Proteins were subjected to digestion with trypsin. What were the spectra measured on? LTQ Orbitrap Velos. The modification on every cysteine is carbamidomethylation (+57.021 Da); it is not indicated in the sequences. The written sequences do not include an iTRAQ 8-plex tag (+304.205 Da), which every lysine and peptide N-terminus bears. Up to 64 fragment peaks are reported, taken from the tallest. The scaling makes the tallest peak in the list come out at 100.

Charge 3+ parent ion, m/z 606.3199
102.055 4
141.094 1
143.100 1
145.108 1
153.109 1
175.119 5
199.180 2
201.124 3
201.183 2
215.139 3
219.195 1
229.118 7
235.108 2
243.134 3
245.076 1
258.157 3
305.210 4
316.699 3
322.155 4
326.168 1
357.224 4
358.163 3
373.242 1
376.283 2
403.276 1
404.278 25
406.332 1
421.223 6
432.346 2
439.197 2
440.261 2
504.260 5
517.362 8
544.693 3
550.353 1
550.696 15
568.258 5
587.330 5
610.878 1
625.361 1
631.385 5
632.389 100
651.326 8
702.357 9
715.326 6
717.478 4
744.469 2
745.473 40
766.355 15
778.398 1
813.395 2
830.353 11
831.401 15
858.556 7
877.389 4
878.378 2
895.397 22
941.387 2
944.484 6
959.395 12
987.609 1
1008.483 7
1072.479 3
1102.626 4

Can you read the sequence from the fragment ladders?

From precursor m/z 606.3199 and charge 3+, the neutral mass comes to 1815.938 Da.

The y series is read from the C-terminus and starts from water plus a proton (19.018):
y1 175.119: +156.101 = R
y2 322.155: +147.036 = M(+15.99)
y3 421.223: +99.068 = V
y4 568.258: +147.035 = M(+15.99)
y5 715.326: +147.068 = F
y6 830.353: +115.027 = D
y7 959.395: +129.042 = E
y8 1072.479: +113.084 = L/I
Remainder from the last y ion to MH+: 744.47 = a stretch that the mass alone does not identify

b series, read from the N-terminus, starting from a proton (1.007):
b1 404.278: +403.271 = V with the terminal +304.21
b2 517.362: +113.084 = L/I
b3 632.389: +115.027 = D
b4 745.473: +113.084 = L/I
b5 858.556: +113.083 = L/I
b6 987.609: +129.053 = E
b7 1102.626: +115.017 = D

The peptide VLDILEDFM[Oxidation]VM[Oxidation]R is the match, with a theoretical mass of 1815.942 Da. The steps do not tell L from I, so the letters chosen there are not shown by the ladders.

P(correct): 99%
Identified fragments: b3 at 632.389, b4 at 745.473, b1 at 404.278, y7-CH4SO at 895.397, y6-CH4SO at 766.355, y7 at 959.395, y6 at 830.353, y5-CH4SO at 651.326, b2 at 517.362, internal LD at 229.118, y8-CH4SO at 1008.483, b5 at 858.556, y3 at 421.223, y5 at 715.326, y1 at 175.119, y4-CH4SO at 504.260, y4 at 568.258, whole tag at 305.210, y3-CH4SO at 357.224, b7 at 1102.626, a4 at 717.478, y2 at 322.155, imm. E at 102.055, internal LE-CO at 215.139, internal LE at 243.134, y5++ at 358.163, internal LD-CO at 201.124, y8 at 1072.479, y2-CH4SO at 258.157, a1 at 376.283, y7-H2O at 941.387, internal ED at 245.076, y5-CH4SO++ at 326.168, b6 at 987.609